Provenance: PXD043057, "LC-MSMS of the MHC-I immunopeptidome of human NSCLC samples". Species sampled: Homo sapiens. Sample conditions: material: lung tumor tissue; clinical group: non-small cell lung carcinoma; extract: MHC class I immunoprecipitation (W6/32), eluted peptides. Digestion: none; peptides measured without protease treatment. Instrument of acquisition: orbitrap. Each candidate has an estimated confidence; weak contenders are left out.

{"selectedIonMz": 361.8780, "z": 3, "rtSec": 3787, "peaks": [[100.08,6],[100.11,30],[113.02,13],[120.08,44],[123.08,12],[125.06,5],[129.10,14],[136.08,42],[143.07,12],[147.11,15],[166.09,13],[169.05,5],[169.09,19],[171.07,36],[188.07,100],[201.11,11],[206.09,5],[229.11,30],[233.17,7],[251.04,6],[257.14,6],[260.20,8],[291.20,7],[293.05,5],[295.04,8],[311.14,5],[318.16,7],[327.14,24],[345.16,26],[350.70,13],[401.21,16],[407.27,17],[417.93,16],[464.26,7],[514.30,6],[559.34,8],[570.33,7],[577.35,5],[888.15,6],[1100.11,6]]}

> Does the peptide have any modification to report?
No, none.

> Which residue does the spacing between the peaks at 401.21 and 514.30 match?
With a residue mass of 113.08, leucine or isoleucine (L/I) matches the gap of 113.09.

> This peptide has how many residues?
The peptide is 9 residues long.

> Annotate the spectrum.
- y1 +K, 147.11
- y2 +I, 260.20
- y3 +F, 407.27
- y4 +Y, 570.33
- b4, 401.21
- b4++, 201.11
- b5 +L, 514.30
- y1-H2O, 129.10
- imm F, 120.08
- imm Y, 136.08

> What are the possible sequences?
KQSGLYFIK, probability 99%